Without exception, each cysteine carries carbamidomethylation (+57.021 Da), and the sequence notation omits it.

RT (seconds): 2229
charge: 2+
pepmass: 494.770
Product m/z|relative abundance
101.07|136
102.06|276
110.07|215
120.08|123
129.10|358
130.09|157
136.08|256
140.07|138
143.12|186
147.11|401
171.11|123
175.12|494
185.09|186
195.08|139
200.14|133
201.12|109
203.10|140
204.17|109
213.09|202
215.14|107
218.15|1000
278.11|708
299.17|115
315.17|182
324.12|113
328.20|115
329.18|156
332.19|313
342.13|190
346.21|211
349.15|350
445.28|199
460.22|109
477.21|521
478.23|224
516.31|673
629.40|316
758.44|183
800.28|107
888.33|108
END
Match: ETEIAVQAK (confident)
Molecular formula: C42H73N11O16 | Cleavages seen: 7 of 8 | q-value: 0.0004 | Source protein: Dystrophin (DMD, P11532) | Location: 2367-2375 | Order not fixed by the main ion series: E1-T2
Peak labels: 147.11 (y1) | 218.15 (y2) | 346.21 (y3) | 445.28 (y4) | 516.31 (y5) | 629.40 (y6) | 758.44 (y7) | 129.10 (y1-H2O) | 130.09 (y1-NH3) | 200.14 (y2-H2O) | 201.12 (y2-NH3) | 328.20 (y3-H2O) | 329.18 (y3-NH3) | 213.09 (b2-H2O) | 342.13 (b3-H2O) | 102.06 (a1) | 203.10 (a2) | 143.12 (internal AV-CO) | 171.11 (internal AV) | 299.17 (internal AVQ) | 101.07 (immonium Q)

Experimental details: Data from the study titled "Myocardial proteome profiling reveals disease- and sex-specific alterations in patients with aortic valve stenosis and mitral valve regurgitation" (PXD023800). The sample analysed here came from Homo sapiens. Sample conditions: run type: pooled QC; method: Q Exactive HF-X, label-free data-dependent acquisition, unfractionated. Enzyme: trypsin. Ion dissociation was performed by HCD.